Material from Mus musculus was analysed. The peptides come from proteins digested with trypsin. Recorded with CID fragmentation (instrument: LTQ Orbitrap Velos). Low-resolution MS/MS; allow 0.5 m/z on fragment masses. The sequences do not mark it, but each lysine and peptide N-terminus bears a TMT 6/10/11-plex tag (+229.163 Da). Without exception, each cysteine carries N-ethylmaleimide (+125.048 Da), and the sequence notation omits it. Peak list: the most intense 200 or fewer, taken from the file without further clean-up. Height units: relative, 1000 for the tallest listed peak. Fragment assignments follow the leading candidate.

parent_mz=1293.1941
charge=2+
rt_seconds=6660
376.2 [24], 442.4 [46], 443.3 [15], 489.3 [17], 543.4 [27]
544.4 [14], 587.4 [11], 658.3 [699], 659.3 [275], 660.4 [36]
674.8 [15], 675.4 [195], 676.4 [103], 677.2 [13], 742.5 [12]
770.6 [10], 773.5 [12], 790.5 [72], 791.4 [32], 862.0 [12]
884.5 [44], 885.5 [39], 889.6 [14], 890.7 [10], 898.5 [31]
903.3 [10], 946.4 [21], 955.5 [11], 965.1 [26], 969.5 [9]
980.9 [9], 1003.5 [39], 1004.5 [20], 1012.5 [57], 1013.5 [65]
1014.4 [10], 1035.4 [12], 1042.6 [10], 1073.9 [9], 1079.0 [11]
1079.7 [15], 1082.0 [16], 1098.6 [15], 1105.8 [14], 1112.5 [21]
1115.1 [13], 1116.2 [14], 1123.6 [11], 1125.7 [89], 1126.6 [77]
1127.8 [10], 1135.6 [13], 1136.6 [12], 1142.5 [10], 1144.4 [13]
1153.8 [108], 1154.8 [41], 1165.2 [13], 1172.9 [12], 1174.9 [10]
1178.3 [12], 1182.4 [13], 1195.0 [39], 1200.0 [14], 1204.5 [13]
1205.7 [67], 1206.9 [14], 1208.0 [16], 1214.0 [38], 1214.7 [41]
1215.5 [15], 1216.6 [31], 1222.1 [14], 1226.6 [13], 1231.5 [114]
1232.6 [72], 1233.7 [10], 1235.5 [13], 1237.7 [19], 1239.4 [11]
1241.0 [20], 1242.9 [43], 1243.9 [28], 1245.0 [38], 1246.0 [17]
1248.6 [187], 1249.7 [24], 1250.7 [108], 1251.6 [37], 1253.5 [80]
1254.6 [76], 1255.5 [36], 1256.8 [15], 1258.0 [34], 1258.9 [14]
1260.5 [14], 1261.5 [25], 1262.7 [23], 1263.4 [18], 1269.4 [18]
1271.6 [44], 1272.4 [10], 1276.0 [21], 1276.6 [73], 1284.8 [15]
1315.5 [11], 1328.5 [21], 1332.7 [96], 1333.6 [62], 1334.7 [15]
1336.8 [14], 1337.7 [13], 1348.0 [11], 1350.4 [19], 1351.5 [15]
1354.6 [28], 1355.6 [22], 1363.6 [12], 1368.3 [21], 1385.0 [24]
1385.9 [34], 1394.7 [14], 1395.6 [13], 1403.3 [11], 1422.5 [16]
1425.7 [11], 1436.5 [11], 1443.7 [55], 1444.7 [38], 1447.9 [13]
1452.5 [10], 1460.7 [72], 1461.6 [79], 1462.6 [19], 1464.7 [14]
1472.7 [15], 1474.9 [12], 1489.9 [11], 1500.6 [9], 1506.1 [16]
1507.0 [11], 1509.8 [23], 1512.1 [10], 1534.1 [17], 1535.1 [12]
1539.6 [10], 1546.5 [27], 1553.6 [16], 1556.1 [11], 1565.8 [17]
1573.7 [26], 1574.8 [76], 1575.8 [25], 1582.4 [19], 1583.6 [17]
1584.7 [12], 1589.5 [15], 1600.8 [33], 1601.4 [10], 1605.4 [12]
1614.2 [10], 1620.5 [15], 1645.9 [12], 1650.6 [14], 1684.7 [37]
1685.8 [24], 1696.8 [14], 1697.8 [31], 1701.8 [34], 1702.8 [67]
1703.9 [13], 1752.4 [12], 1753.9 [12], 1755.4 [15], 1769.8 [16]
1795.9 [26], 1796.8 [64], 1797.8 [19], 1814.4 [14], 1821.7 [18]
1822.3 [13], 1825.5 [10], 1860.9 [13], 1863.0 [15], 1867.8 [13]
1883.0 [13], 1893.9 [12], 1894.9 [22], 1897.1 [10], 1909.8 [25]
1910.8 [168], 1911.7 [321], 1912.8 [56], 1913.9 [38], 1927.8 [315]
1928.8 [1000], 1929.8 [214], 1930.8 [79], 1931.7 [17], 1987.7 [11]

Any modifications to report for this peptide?
No.

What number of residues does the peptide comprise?
Peptide length = 17 residues.

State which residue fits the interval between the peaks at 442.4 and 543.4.
The gap amounts to 101.0; the matching residue is threonine (T) at residue mass 101.0.

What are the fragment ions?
[(376.2, "y1"), (675.4, "y3"), (790.5, "y4"), (1003.5, "y6"), (1231.5, "y7"), (1332.7, "y8"), (1460.7, "y9"), (1573.7, "y10"), (1701.8, "y11"), (1927.8, "y13"), (442.4, "b2"), (543.4, "b3"), (658.3, "b4"), (884.5, "b6"), (1012.5, "b7"), (1125.7, "b8"), (1253.5, "b9"), (1354.6, "b10"), (1795.9, "b13"), (1910.8, "b14"), (1443.7, "y9-NH3"), (1684.7, "y11-NH3"), (1909.8, "y13-H2O"), (443.3, "b2 iso1"), (659.3, "b4 iso1"), (676.4, "y3 iso1"), (791.4, "y4 iso1"), (1004.5, "y6 iso1"), (1126.6, "b8 iso1"), (1232.6, "y7 iso1"), (1254.6, "b9 iso1"), (1333.6, "y8 iso1"), (1355.6, "b10 iso1"), (1444.7, "y9-NH3 iso1"), (1461.6, "y9 iso1"), (1685.8, "y11-NH3 iso1")]

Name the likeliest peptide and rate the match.
1) VITDPEQLQTCNVDWLK	confident